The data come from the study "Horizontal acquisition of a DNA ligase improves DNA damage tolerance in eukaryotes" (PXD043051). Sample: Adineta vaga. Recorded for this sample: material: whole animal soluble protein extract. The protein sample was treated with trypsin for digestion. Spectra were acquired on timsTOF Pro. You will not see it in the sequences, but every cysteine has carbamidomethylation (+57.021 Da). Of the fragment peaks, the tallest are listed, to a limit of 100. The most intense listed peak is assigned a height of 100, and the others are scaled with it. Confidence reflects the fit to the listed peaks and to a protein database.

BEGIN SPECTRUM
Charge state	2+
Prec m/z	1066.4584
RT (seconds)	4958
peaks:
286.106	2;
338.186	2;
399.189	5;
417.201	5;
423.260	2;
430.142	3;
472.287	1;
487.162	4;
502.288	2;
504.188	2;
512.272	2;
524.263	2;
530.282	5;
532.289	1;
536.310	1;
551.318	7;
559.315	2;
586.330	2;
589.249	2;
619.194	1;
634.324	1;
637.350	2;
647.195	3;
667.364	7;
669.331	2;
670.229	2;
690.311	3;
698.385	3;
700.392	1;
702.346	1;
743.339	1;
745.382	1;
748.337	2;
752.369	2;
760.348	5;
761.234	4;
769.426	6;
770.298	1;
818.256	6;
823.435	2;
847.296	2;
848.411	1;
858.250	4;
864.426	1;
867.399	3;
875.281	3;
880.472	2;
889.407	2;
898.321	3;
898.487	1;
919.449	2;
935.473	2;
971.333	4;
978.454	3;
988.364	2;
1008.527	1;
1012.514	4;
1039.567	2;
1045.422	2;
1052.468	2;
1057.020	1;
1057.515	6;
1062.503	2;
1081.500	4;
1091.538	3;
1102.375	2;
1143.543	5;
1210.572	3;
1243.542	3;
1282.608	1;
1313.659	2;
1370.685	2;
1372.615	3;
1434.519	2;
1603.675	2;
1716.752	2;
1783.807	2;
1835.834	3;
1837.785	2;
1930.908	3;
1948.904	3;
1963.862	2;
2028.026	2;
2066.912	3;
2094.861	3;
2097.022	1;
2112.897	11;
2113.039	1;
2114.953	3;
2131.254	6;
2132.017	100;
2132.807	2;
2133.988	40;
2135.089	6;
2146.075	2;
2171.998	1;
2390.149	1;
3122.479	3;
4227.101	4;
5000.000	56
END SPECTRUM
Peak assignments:
423.260 → y3 +YIK
1963.862 → y17
430.142 → b4
487.162 → b5 +G
647.195 → b6 +C
761.234 → b7 +N
818.256 → b8 +G
875.281 → b9 +G
988.364 → b10 +L
880.472 → y7-H2O
858.250 → b9-NH3
971.333 → b10-NH3
1102.375 → b11-NH3
619.194 → a6
Matches:
1) (pyro)-QGNM(ox)GCNGGLMDQAFEYIK | 90%
PTMs: cyclisation to pyroglutamate on the N-terminus and oxidation on M4 | Chemical formula: C89H134N24O31S3 | Calculated mass: 2130.8809 Da | Precursor mass error: +10.0 ppm | Explained intensity: 9% | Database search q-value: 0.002 | Precursor neutral mass: 2130.902 Da